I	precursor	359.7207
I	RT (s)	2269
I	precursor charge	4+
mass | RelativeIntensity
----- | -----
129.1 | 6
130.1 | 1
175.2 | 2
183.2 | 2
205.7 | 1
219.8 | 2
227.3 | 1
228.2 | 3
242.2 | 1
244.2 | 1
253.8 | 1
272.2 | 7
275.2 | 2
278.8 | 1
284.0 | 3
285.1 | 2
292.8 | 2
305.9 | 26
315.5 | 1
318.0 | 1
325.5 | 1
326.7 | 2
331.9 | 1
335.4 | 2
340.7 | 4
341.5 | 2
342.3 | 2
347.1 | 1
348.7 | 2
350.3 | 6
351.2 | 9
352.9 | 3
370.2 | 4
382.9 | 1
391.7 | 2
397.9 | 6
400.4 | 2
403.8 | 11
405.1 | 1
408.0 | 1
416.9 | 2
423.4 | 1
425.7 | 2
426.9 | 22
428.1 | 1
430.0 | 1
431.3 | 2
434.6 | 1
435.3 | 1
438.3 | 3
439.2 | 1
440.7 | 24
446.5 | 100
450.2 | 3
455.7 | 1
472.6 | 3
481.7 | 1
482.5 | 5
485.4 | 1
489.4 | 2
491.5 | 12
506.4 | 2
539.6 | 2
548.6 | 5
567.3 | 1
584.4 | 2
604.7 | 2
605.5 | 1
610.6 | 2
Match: VKINELEPLKPR
Match probability: 0.99
Modifications: none | Elemental formula: C65H114N18O18 | Monoisotopic mass: 1434.8558 Da | Precursor error: -1.5 ppm | Matched intensity: 67% | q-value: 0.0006 | Measured neutral mass: 1434.854 Da
Fragment assignments: 228.2 = b2 | 272.2 = y2 | 292.8 = b5^2 | 305.9 = y5^2 | 370.2 = y6^2 | 400.4 = y3 | 403.8 = y10^3 | 426.9 = y7^2 | 438.3 = b4-NH3 | 439.2 = b4-NH3 M+1 | 440.7 = y11-H2O^3 or y11-NH3^3 | 446.5 = y11^3 | 491.5 = y8^2 | 548.6 = y9^2 | 610.6 = y5

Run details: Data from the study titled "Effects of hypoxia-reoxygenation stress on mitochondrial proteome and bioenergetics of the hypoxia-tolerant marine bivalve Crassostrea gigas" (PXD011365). The sample was taken from Magallana gigas. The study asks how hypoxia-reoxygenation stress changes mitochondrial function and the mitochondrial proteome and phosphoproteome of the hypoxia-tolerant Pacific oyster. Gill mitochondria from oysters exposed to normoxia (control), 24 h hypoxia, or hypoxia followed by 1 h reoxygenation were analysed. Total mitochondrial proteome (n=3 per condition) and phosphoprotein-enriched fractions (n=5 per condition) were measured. Experimental condition: material: gill mitochondria. Enzyme used for proteolysis: trypsin. Spectra were acquired by CID fragmentation. The fragment scans are low resolution (about ±0.5 m/z).